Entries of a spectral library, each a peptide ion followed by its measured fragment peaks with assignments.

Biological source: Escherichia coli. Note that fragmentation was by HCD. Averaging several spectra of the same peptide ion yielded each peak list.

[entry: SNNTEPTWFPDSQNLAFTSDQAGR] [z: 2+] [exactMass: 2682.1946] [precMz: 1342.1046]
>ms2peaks
	198.087(0.04)
	199.108(0.05) <int PT>
	202.082(0.10) <b2>
	232.140(0.09) <y2>
	288.132(0.02) <a3>
	303.177(0.06) <y3>
	306.159(0.03)
	316.125(0.05) <b3>
	327.130(0.03) <int NTE-H2O>
	345.141(0.02) <int NTE>
	357.191(0.02)
	367.176(0.13) <int PTW-H2O>
	382.135(0.05)
	385.187(0.13) <int PTW>
	399.161(0.11) <b4-H2O>
	400.149(0.03) <b4-NH3>
	414.210(0.03) <y4-NH3>
	417.172(0.07) <b4>
	431.236(0.25) <y4>
	468.226(0.02)
	483.184(0.02)
	488.230(0.03)
	494.154(0.02)
	496.219(0.03)
	504.262(0.10)
	510.193(0.04)
	511.178(0.06)
	512.165(0.04)
	528.204(0.13) <b5-H2O>
	529.192(0.08) <b5-NH3>
	533.259(0.03)
	546.212(0.06) <b5>
	633.295(0.14) <y6>
	655.303(0.03) <int PDSQNL>
	709.288(0.02)
	726.315(0.04)
	734.342(0.23) <y7>
	744.326(0.06) <int PTWFPD>
	803.875(0.05) <y15++>
	877.914(0.03)
	881.411(0.24) <y8>
	895.360(0.05)
	912.384(0.06) <b8-H2O>
	913.373(0.09) <b8-NH3>
	930.397(0.05) <b8>
	952.449(0.23) <y9>
	1033.442(0.03)
	1042.430(0.06)
	1059.453(0.06) <b9-H2O>
	1060.446(0.09) <b9-NH3>
	1065.531(0.08) <y10>
	1069.500(0.08) <y19++>
	1077.465(0.06) <b9>
	1179.576(0.10) <y11>
	1308.639(0.03)
	1394.667(0.22) <y13>
	1509.693(0.06) <y14>
	1588.738(0.03) <y15-H2O>
	1589.728(0.07) <y15-NH3>
	1606.748(1.00) <y15>
	1736.794(0.03) <y16-NH3>
	1753.815(0.38) <y16>
	1939.900(0.08) <y17>
	2138.002(0.20)
Estimated probability: 99%

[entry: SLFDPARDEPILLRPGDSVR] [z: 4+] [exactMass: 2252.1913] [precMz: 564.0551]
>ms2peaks
	167.047(0.01)
	173.129(0.60) <a2>
	175.096(0.01)
	175.119(0.08) <y1>
	177.112(0.05)
	189.113(0.01)
	195.123(0.01)
	199.181(0.01)
	201.123(0.11) <b2>
	205.063(0.01)
	223.073(0.03)
	235.108(0.01) <int FD-CO>
	263.103(0.01) <int FD>
	303.135(0.04)
	315.664(0.01) <y6++>
	333.664(0.03)
	361.219(0.10) <y3>
	473.215(0.08)
	506.798(0.03) <y9++>
	581.340(0.03)
	591.664(0.01)
	591.991(0.05)
	597.667(1.00) <y16+++>
	611.867(0.09) <y11++>
	630.321(0.09) <y6>
	631.002(0.01)
	636.009(0.10) <y17+++>
	676.387(0.03) <y12++>
	679.358(0.01)
	685.032(0.40) <y18+++>
	715.891(0.10)
	734.399(0.01) <b13++>
	759.408(0.01)
	769.391(0.01) <b7-H2O>
	779.402(0.01)
	780.413(0.02)
	794.941(0.02)
	808.940(0.02)
	831.359(0.03)
	838.958(0.01) <y15-NH3++>
	846.937(0.03)
	847.440(0.04)
	882.477(0.01) <y8-NH3>
	887.486(0.03) <y16-NH3++>
	892.491(0.01)
	925.985(0.01)
Estimated probability: 99%